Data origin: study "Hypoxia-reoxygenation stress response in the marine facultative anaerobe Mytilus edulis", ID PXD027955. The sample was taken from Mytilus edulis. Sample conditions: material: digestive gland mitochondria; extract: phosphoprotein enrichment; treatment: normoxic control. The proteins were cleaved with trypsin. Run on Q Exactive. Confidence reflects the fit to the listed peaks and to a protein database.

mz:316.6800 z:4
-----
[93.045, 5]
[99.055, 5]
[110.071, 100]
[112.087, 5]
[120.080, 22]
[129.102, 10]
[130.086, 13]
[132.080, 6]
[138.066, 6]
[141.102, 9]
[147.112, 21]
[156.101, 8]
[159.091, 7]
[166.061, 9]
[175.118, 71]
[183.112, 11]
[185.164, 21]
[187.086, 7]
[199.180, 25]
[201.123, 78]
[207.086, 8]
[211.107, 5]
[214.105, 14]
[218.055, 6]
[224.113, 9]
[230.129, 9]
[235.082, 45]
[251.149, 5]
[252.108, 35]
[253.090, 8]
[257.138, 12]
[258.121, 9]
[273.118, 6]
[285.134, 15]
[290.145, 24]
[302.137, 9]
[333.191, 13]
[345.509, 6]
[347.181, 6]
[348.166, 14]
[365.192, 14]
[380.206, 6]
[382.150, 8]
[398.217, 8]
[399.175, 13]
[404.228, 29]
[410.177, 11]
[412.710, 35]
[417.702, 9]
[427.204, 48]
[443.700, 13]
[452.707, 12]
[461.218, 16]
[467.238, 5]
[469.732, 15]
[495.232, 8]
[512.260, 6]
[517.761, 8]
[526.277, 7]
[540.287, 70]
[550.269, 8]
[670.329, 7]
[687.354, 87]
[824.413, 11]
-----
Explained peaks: {"y1 +R": 175.118, "y2 +D": 290.145, "y3 +H": 427.204, "y3++": 214.105, "y4 +I": 540.287, "y5 +F": 687.354, "y6 +H": 824.413, "y6++": 412.710, "y7++ +N": 469.732, "y8++ +L": 526.277, "y2-NH3": 273.118, "y3-NH3": 410.177, "y5-NH3": 670.329, "y7-NH3++": 461.218, "y8-NH3++": 517.761, "a2": 185.164, "internal NH-CO": 224.113, "internal IH": 251.149, "internal NH": 252.108, "internal HF-CO": 257.138, "internal HF": 285.134, "internal LNH": 365.192, "internal HFI": 398.217, "internal NHF": 399.175, "internal LNHF": 512.260, "imm. H": 110.071, "imm. R-NH3": 112.087, "imm. F": 120.080}
Possible identities:
- VLLNHFIHDR | firm
Mods: none
Calculated mass: 1262.6884 Da
Mass error: +2.0 ppm
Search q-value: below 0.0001
Source protein: BAX (MEDL_7787, A0A8S3Q714)
Protein positions: 35-44
Measured neutral mass: 1262.691 Da